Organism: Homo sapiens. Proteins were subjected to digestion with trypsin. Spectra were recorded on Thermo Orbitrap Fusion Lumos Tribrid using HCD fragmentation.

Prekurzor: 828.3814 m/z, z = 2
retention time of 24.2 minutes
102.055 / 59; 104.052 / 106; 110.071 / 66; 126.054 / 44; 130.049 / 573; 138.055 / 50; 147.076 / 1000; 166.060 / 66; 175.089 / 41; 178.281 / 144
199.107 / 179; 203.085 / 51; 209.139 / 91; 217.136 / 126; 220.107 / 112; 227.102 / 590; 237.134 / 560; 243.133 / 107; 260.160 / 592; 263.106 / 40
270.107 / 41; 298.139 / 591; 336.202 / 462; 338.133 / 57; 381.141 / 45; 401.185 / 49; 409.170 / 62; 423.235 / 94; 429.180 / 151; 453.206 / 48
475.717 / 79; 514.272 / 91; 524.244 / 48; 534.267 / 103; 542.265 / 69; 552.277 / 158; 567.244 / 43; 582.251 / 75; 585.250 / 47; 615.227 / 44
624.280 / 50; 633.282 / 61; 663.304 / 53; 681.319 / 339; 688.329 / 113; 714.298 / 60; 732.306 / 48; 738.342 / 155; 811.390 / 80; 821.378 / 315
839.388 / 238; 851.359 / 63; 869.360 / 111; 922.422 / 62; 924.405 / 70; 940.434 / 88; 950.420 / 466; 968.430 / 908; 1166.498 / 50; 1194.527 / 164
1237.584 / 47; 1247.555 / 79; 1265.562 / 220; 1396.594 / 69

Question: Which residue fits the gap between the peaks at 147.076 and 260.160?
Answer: The gap comes to 113.084. The residue that fits is leucine or isoleucine (L/I), residue mass 113.084.

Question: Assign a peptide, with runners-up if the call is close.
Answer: VHVSEEGTEPEAMLQ
Probability correct: 0.99

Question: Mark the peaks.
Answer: 102.055 is immonium E, 104.052 is immonium M, 110.071 is immonium H, 130.049 is y1-NH3, 147.076 is y1, 175.089 is internal AM-CO, 199.107 is internal EP-CO, 203.085 is internal AM, 209.139 is a2, 227.102 is internal EP, 237.134 is b2, 243.133 is y2-NH3, 260.160 is y2, 298.139 is internal PEA, 336.202 is b3, 423.235 is b4, 429.180 is internal PEAM, 453.206 is internal HVSE, 475.717 is b9-H2O(2+), 524.244 is b10-H2O(2+), 534.267 is b5-H2O, 542.265 is internal PEAML, 552.277 is b5, 624.280 is b12-H2O(2+), 633.282 is b12(2+), 663.304 is b6-H2O, 681.319 is b6, 688.329 is y6, 738.342 is b7, 811.390 is a8, 821.378 is b8-H2O, 839.388 is b8, 940.434 is a9, 950.420 is b9-H2O, 968.430 is b9, 1194.527 is b11, 1247.555 is b12-H2O, 1265.562 is b12, 1396.594 is b13

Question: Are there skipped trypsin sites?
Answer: Zero missed sites.

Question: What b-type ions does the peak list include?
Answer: b2, b3, b4, b5, b6, b7, b8, b9, b11, b12 and b13.